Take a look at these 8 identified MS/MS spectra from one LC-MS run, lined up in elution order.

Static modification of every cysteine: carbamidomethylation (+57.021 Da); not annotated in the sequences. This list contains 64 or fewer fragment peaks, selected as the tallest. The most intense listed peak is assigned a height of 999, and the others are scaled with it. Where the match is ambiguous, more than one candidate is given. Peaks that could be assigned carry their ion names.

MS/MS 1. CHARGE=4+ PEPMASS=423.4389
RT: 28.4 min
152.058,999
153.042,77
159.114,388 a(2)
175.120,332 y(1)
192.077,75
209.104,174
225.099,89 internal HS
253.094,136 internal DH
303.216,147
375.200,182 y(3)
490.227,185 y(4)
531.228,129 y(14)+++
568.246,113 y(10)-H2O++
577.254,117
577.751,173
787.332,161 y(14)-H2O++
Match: VSVDHHSAACHDAER
Estimated confidence: fairly high, 90%
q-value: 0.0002
Stretches of unproven order: S2-H11, A13-E14

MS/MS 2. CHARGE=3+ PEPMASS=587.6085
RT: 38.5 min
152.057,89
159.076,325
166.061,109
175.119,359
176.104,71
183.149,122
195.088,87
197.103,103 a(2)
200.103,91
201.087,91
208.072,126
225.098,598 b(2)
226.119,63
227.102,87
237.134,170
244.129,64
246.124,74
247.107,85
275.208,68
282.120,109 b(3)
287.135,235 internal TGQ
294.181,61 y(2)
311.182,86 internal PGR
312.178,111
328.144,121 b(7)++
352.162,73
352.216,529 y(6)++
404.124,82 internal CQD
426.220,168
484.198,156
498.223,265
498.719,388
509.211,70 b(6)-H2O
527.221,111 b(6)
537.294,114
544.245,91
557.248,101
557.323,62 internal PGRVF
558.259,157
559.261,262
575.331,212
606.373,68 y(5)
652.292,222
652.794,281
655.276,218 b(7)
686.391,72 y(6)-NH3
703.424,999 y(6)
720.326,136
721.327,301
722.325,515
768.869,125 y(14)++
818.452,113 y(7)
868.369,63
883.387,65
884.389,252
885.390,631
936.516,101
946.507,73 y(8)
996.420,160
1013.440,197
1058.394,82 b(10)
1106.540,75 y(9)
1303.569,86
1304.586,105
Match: SHGSTGQCQDPGRVFK
Estimated confidence: high, 99%
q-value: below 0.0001
Stretches of unproven order: S1-H2, S4-G6, G12-V14, F15-K16

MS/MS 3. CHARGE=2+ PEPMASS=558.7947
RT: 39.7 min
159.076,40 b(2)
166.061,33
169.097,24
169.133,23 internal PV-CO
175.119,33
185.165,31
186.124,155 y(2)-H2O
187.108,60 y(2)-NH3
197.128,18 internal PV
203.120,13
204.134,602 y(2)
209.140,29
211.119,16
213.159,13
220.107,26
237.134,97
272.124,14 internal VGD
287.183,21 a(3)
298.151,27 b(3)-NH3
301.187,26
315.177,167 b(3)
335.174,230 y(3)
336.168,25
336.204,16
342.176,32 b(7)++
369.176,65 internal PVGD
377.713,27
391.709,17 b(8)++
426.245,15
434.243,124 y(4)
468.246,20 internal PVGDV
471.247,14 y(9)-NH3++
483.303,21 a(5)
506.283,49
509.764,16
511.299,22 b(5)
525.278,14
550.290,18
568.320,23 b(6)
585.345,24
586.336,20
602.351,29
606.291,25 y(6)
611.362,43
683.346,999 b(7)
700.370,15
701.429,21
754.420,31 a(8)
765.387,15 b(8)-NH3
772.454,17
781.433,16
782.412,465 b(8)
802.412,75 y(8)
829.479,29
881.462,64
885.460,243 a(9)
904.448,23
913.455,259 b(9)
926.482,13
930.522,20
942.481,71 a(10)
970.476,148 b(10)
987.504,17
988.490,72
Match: SARPVGDVMGK
Estimated confidence: high, 99%
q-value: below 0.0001
Stretches of unproven order: S1-A2, P4-V5

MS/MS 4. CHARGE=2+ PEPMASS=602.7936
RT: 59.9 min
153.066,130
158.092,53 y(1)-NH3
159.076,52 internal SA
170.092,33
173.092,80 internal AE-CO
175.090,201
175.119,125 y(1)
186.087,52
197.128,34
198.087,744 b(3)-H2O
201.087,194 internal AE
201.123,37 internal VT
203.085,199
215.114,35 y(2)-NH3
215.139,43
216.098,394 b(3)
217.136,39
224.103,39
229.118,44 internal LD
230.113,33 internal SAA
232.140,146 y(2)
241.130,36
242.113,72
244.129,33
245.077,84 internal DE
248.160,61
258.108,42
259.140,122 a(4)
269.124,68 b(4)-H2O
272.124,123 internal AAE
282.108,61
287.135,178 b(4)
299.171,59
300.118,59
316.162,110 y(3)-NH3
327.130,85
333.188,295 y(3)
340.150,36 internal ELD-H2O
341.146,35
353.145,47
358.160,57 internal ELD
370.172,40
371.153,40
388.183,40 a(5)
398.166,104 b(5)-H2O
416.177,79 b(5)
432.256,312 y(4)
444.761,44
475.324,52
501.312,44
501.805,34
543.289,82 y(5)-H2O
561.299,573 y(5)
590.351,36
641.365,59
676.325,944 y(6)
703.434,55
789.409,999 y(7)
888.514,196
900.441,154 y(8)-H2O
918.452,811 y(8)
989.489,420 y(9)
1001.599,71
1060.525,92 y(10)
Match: GSAAELDEVTGR
Estimated confidence: high, 99%
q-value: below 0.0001
Stretches of unproven order: G1-S2

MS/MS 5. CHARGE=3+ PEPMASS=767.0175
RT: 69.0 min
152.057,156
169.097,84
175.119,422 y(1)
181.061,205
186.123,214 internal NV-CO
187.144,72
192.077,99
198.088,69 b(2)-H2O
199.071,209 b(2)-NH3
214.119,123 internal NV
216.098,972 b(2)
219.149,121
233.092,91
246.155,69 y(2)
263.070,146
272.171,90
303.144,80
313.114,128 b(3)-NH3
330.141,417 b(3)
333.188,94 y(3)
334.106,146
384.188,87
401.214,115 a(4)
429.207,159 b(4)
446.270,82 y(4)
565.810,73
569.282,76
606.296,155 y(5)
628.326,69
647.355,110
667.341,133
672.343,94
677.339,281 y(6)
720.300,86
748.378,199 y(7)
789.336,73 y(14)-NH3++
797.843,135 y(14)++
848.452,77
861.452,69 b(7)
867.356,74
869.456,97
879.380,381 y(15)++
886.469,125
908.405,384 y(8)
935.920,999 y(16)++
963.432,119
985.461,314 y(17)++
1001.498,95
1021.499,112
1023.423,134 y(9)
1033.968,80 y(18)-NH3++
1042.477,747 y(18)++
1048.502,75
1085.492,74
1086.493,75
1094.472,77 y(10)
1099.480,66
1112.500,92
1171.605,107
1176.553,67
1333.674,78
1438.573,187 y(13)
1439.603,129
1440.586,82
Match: SQNVLYRPSCADCAACLSAR
Estimated confidence: high, 99%
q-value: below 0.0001
Stretches of unproven order: S1-Q2, P8-C10

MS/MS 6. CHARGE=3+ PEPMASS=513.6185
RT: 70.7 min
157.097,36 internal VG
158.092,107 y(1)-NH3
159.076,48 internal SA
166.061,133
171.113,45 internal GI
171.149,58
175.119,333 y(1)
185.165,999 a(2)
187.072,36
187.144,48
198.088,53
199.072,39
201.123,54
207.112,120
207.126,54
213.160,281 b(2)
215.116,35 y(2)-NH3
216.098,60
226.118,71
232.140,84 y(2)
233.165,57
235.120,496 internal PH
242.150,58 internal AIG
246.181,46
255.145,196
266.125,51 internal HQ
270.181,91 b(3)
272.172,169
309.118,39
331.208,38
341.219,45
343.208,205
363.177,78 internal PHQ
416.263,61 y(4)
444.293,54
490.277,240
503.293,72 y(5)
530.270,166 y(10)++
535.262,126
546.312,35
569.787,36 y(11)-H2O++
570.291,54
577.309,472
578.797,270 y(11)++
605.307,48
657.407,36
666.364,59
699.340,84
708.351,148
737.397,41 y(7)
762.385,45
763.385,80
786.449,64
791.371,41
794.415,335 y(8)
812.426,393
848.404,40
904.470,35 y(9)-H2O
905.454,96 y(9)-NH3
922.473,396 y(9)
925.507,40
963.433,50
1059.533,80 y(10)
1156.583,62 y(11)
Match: LVGIPHQGAYSAIGR
Estimated confidence: high, 99%
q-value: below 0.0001
Stretches of unproven order: L1-V2, A9-Y10, A12-I13
Likely interfering peptide: VLQSQDGTMSFAPR, charge 3, m/z 512.92; its peaks: y(2) 272.172, b(3) 341.219, y(3) 343.208, y(4) 490.277, y(5) 577.309, y(6) 708.351

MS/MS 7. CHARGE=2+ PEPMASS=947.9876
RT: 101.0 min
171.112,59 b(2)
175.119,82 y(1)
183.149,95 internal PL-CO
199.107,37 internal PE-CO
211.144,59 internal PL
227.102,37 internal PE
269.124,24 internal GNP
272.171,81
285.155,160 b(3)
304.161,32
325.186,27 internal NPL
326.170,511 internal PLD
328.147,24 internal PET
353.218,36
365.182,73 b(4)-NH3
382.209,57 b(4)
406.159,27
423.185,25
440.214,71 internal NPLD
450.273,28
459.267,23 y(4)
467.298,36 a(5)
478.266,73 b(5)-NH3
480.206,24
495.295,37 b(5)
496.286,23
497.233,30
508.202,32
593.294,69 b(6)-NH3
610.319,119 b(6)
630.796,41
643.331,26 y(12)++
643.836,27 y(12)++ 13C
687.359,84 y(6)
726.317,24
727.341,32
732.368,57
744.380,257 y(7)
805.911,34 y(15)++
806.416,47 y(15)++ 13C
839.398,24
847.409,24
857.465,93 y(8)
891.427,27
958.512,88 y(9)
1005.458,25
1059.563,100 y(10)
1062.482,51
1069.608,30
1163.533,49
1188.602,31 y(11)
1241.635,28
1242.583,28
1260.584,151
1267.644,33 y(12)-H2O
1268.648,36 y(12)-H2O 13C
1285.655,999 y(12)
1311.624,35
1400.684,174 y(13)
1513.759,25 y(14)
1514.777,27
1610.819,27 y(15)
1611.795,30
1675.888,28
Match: LGNPLDPETTIGPMANVR
Estimated confidence: high, 99%
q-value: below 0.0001
Stretches of unproven order: L1-G2, P13-M14, A15-V17
Likely interfering peptide: GNGPTSDLPHGAAYELPTGGTDWIEER, charge 3, m/z 947.44; its peaks: y(2) 304.161, y(5) 732.368, y(8) 1005.458, y(9) 1062.482, y(10) 1163.533, y(11) 1260.584

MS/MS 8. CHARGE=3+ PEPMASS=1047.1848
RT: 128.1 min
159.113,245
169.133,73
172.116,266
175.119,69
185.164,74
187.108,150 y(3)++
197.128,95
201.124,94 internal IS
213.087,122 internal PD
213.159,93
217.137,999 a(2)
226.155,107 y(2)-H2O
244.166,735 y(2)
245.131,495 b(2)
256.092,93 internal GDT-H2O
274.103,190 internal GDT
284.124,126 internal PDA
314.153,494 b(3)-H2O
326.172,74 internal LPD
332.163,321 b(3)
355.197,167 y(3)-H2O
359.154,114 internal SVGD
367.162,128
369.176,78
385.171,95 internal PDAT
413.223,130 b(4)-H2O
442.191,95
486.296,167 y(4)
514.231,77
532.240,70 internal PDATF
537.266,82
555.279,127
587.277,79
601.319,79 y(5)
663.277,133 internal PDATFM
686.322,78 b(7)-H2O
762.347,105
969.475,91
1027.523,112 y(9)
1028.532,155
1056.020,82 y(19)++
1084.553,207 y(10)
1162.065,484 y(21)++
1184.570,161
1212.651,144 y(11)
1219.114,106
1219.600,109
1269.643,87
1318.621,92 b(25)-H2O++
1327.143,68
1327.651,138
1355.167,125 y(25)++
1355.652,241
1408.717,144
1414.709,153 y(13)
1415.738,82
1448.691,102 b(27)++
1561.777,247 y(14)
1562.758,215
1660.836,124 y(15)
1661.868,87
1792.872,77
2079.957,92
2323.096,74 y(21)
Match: MISVGDTLPDATFMVFSDKGPETVDLEPK
Estimated confidence: fairly high, 90%
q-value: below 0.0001
Stretches of unproven order: M1-I2, G5-L8, P9-D10, A11-M14, S17-D18, P21-V24, P28-K29

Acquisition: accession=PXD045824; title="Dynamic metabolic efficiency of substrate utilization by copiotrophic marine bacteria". The study covers Alteromonas macleodii and Ruegeria pomeroyi DSS-3. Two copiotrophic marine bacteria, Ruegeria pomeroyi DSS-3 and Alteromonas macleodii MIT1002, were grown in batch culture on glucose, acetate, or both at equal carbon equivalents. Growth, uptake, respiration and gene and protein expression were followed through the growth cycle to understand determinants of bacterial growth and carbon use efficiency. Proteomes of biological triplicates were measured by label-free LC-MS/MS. Conditions of this sample: strain: DSS-3; material: cells; medium: glucose + acetate. Proteins were digested with trypsin. The data come from Orbitrap Fusion.